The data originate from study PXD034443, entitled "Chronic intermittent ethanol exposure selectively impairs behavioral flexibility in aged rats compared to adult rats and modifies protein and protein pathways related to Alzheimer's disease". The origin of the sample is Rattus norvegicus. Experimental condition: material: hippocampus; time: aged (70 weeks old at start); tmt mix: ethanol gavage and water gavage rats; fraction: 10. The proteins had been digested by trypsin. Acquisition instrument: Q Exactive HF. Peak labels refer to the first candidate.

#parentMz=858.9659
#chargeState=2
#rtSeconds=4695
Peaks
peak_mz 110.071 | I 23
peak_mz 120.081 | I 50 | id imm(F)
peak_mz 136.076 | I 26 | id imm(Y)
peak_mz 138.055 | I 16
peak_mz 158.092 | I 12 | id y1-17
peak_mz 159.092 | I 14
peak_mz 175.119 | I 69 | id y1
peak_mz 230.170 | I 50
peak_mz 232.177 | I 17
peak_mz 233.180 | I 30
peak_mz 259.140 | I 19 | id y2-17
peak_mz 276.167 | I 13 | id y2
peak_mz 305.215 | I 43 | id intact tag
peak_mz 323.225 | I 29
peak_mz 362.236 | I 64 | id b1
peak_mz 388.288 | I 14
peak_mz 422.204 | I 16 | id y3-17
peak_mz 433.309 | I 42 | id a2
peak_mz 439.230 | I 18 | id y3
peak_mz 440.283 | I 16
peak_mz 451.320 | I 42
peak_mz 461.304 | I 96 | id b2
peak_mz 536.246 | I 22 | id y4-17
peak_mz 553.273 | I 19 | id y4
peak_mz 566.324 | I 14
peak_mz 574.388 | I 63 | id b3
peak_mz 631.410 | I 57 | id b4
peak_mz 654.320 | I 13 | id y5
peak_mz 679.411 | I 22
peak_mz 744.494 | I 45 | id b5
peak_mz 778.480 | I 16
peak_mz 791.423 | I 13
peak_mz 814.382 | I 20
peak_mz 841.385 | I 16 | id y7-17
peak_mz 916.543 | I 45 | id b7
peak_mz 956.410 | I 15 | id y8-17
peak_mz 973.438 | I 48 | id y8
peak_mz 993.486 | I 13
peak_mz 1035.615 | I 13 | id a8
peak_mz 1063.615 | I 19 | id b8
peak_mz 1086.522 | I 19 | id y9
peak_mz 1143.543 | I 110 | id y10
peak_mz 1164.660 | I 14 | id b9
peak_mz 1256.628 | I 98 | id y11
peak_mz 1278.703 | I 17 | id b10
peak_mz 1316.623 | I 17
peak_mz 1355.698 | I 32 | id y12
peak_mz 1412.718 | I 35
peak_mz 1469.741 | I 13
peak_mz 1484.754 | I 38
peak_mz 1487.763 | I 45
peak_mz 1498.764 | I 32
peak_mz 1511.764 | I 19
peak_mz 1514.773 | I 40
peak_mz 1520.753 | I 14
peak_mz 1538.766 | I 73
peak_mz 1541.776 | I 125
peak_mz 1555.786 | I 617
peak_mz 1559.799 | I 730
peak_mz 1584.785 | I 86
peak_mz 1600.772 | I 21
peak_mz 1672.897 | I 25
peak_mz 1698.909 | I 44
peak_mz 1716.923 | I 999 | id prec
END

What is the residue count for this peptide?
13 amino acid residues.

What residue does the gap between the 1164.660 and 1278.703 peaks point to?
They sit 114.043 apart, and that matches asparagine (N) (residue mass 114.043).

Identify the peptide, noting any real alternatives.
[TMTpro]-GVLGIDGFTNYTR [high, 99%]

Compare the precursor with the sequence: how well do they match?
The error is +0.3 ppm, given a calculated m/z of 858.9656.

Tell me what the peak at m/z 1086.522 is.
The ion y9 accounts for m/z 1086.522: the last 9 residues (IDGFTNYTR), charge 1+.